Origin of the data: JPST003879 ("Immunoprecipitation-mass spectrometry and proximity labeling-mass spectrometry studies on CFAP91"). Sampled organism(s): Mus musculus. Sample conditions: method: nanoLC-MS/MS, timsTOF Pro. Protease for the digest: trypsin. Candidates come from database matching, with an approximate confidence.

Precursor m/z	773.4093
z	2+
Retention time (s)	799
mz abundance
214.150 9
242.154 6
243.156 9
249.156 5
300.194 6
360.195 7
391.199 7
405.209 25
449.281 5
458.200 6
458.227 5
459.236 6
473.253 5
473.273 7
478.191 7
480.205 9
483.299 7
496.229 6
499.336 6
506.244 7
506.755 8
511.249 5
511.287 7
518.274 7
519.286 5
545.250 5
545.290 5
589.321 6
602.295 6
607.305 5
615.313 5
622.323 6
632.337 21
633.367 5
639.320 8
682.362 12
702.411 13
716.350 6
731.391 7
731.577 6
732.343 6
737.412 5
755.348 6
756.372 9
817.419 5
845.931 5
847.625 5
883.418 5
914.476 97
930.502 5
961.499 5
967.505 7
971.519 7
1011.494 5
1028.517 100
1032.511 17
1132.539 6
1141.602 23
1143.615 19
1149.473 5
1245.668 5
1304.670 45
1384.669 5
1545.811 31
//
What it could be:
1. [Carbamidomethyl]-LAYINPDLALEEK - 65%
Fragment matches: 214.15 is a2, 242.15 is b2, 405.21 is b3, 506.24 is y9-NH3++, 518.27 is y4, 589.32 is y5, 615.31 is b5-NH3, 632.34 is b5, 702.41 is y6, 817.42 is y7, 914.48 is y8, 1011.49 is y9-NH3, 1028.52 is y9, 1141.60 is y10, 1304.67 is y11, 1545.81 is prec